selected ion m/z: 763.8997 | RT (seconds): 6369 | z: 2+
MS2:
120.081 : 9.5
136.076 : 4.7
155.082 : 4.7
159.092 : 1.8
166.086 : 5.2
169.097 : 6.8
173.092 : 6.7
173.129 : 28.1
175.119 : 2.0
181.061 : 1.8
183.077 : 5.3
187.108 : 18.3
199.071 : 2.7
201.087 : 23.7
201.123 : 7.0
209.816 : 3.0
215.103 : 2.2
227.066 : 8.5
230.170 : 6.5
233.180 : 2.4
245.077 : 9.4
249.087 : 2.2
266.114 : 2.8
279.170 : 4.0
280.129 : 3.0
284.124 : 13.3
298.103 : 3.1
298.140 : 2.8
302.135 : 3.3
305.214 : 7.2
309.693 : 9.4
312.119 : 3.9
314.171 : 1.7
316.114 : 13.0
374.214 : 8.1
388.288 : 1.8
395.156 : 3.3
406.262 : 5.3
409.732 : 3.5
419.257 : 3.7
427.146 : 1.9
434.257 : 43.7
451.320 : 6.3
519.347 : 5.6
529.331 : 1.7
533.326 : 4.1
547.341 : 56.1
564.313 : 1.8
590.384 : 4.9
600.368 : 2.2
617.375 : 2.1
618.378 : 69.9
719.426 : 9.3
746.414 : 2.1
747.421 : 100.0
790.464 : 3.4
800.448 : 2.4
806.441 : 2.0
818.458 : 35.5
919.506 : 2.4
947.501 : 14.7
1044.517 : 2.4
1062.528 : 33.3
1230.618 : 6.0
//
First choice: (+304.21)-ELAEAEDVSIF
Estimated confidence: 99%
Molecular formula: C62[13C]7H108N12[15N]2O24; Precursor mass error: +0.8 ppm; Measured neutral mass: 1525.785 Da
Peak annotations: 747.421 is b4; 618.378 is b3; 547.341 is b2; 434.257 is b1; 818.458 is b5; 1062.528 is b7; 173.129 is int(SI-CO); 201.087 is int(AE); 187.108 is int(VS); 947.501 is b6; 284.124 is int(DVS-H2O); 316.114 is int(AED); 120.081 is immonium F; 245.077 is int(ED); 719.426 is a4; 227.066 is int(ED-H2O); 305.214 is whole tag; 201.123 is int(SI); 169.097 is int(VS-H2O); 173.092 is int(AE-CO); 1230.618 is b9-H2O; 519.347 is a2; 183.077 is int(AE-H2O); 406.262 is a1; 166.086 is y1; 590.384 is a3; 279.170 is y2; 790.464 is a5; 302.135 is int(DVS); 298.103 is int(AED-H2O); 919.506 is a6; 1044.517 is b7-H2O; 800.448 is b5-H2O; 215.103 is int(DV); 600.368 is b3-H2O; 314.171 is int(LAE); 529.331 is b2-H2O

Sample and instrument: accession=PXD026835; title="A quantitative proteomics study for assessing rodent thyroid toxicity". This sample is of Rattus norvegicus origin. Cleaved with trypsin. For these measurements the instrument was Q Exactive HF and fragmentation was done by HCD.